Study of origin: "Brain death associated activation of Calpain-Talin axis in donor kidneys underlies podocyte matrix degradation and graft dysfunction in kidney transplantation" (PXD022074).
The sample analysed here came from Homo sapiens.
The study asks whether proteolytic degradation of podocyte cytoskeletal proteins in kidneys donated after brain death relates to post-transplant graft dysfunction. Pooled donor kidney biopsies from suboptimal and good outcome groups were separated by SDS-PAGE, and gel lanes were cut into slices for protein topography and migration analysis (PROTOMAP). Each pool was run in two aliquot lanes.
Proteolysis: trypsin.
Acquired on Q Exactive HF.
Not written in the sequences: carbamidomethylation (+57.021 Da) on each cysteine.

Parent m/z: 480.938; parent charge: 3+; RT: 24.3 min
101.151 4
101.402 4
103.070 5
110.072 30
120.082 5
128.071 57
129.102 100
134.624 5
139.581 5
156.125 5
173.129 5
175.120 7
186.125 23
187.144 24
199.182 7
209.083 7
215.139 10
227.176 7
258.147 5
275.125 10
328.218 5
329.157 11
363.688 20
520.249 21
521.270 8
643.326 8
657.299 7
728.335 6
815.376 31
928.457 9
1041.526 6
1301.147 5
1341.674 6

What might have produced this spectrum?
{"GKTILISAHGNSSR": "99%"}

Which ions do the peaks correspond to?
175.12 = y1 | 520.25 = y5 | 657.30 = y6 | 329.16 = y6^2 | 728.34 = y7 | 815.38 = y8 | 928.46 = y9 | 1041.53 = y10 | 521.27 = y10^2 | 186.13 = b2 | 110.07 = imm. H

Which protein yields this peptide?
Bisphosphoglycerate mutase (BPGM, P07738), residues 180 to 193.

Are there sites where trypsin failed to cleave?
Yes: after K2 (1 in all).

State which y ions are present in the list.
y1, y5, y6, y7, y8, y9 and y10.